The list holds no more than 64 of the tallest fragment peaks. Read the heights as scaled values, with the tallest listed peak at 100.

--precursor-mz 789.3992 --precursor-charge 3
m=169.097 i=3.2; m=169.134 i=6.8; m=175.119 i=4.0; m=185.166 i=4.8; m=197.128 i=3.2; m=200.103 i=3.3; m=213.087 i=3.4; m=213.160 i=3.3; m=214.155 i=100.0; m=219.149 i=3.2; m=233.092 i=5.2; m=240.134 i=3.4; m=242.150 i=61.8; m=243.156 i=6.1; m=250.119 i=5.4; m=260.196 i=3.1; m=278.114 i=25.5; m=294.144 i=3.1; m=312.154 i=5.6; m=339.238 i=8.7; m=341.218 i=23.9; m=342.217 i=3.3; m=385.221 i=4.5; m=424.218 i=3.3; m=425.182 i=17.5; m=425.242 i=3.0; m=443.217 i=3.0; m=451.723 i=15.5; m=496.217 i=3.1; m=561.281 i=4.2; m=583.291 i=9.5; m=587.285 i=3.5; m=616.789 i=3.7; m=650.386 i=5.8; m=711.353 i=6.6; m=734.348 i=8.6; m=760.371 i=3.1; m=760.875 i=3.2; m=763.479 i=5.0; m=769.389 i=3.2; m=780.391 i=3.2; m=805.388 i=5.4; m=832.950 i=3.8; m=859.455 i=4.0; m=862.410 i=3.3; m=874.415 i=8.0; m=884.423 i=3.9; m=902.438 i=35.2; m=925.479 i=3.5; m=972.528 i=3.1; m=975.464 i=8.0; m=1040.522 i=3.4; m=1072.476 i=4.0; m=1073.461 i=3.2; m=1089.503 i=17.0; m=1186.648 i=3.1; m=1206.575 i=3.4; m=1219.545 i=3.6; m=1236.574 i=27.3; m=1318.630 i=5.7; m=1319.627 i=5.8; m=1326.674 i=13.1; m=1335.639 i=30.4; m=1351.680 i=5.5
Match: YNFYNPLKPDVLPASFDTHK
Probability: 90%
Modified residues: none; Elemental formula: C112H160N26O31; Calculated monoisotopic mass: 2365.1743 Da; From protein: PDZ and LIM domain protein Zasp (PSYICH_LOCUS8488, A0A9P0CZ39); Neutral mass: 2365.176 Da
Annotated peaks: y3 = 385.221, y6 = 734.348, y7 = 805.388, y8 = 902.438, y8^2 = 451.723, y12 = 1326.674, y15^2 = 832.950, b2 = 278.114, b3 = 425.182, b8 = 1040.522, b11 = 1351.680, y8-H2O = 884.423, a2 = 250.119, internal-PDV = 312.154, internal-PLK = 339.238, internal-PDVL = 425.242, internal-PLKPDV = 650.386

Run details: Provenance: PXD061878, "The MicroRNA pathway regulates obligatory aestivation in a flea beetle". Taxon: Psylliodes chrysocephalus. The sample: material: whole body, adult females (pool of 4). The enzyme used for digestion was trypsin. The instrument was Q Exactive, and the fragmentation method was HCD.